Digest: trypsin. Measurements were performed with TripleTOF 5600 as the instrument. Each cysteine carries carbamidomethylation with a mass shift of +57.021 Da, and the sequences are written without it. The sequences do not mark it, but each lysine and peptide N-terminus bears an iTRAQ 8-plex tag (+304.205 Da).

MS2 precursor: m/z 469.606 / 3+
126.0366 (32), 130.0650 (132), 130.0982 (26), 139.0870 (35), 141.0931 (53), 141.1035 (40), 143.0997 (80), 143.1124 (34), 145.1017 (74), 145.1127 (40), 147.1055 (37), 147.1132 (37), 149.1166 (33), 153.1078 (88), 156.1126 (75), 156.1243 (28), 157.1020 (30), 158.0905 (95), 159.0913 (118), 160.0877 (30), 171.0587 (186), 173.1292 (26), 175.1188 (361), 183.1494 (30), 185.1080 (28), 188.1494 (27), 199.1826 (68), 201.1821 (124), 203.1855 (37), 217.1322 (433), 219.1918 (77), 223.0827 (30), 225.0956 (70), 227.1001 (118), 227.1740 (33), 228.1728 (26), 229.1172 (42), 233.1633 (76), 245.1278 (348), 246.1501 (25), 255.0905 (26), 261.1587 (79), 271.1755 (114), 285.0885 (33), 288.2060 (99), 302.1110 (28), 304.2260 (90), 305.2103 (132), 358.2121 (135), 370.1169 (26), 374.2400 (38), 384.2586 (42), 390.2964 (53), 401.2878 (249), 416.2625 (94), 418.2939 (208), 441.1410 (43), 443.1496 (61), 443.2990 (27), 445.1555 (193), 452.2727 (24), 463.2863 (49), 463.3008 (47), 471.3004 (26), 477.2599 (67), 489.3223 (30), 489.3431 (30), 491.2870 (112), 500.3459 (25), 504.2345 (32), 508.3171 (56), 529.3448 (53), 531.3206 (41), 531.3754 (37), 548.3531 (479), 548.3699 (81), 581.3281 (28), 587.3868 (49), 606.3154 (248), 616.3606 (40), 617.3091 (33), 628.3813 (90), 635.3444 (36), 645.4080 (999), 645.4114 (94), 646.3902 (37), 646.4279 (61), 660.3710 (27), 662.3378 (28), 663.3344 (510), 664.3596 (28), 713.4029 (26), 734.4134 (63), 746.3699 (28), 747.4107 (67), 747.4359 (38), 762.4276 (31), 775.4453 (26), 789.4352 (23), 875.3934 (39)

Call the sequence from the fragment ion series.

The precursor sits at m/z 469.606 with charge 3+, so the neutral mass is 1405.796 Da.

y series, reading in from the C-terminus, initial value water plus a proton (19.018):
y1 175.1188: +156.1010 = R
y2 288.2060: +113.0872 = L/I
y3 401.2878: +113.0818 = L/I
y4 548.3531: +147.0653 = F
y5 645.4080: +97.0549 = P
The whole peptide (MH+) lies 761.40 above the last y ion, matching an open gap

b ions, from the N-terminus, starting at a proton (1.007):
b1 491.2870: +490.2797 = W with the terminal +304.21
b2 606.3154: +115.0284 = D
b3 663.3344: +57.0190 = G

Given the precursor mass, the b ion at 663.3344 and the y ion at 645.4080 break bonds that are 99.07 apart: V

Matched to WDGVPFILR, 1405.802 Da calc. The ladders do not distinguish L from I.

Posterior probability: 0.99
What each peak is:
175.12 y1
288.21 y2
401.29 y3
548.35 y4
645.41 y5
491.29 b1
606.32 b2
663.33 b3
158.09 y1-NH3
271.18 y2-NH3
384.26 y3-NH3
531.32 y4-NH3
628.38 y5-NH3
463.30 a1
635.34 a3
217.13 int. PF-CO
227.17 int. IL
233.16 int. FI-CO
245.13 int. PF
261.16 int. FI
358.21 int. PFI
374.24 int. FIL
159.09 immonium W
305.21 whole tag